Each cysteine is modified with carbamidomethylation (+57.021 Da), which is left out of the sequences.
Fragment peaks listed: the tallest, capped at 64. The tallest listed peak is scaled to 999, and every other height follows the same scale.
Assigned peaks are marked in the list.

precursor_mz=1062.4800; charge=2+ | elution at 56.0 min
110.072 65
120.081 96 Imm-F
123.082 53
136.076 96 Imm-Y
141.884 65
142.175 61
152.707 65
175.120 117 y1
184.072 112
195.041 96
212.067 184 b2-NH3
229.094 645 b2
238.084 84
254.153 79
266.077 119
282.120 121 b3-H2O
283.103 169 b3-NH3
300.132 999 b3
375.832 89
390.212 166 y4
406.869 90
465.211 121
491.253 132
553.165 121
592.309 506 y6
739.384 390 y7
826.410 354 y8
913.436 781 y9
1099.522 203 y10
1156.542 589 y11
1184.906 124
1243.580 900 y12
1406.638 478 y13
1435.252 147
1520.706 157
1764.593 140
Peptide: NNAMSSLYSGWSSFTTGASR [99%]
Mods: none
Calculated mass: 2122.9378 Da
Explained intensity: 78%
Cleavages seen: 12 of 19
From protein: ADP-ribosylation factor GTPase-activating protein 1 (ARFGAP1, Q8N6T3)
Organism: Homo sapiens
Stretches of unproven order: M4-L7, G17-S19

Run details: This sample is of Homo sapiens origin. Spectra were acquired by HCD fragmentation.